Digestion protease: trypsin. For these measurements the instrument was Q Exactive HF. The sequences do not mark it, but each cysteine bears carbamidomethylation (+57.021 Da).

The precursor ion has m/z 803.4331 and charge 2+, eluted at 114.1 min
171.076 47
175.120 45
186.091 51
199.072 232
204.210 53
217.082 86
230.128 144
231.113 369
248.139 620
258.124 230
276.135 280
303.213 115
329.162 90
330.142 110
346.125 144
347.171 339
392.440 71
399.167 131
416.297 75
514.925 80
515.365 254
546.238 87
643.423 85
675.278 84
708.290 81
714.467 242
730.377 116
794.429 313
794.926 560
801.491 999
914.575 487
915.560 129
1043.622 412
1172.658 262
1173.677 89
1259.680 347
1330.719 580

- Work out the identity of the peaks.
  - y2, 303.213
- y3, 416.297
- y4, 515.365
- y5, 643.423
- y6, 714.467
- y7, 801.491
- y8, 914.575
- y9, 1043.622
- y10, 1172.658
- y11, 1259.680
- y12, 1330.719
- b2, 276.135
- b3, 347.171
- b13++, 730.377
- b2-H2O, 258.124
- b3-H2O, 329.162
- b3-NH3, 330.142
- a2, 248.139
- p-H2O++, 794.429
- p-NH3++, 794.926
- int. SE-H2O, 199.072
- int. SE, 217.082
- int. SEE, 346.125

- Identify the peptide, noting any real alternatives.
  - QFASEEISAQVLRK	99%

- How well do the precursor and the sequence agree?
  Taking 803.4334 as the calculated m/z, the error equals -0.4 ppm.

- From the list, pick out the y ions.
  y2, y3, y4, y5, y6, y7, y8, y9, y10, y11 and y12.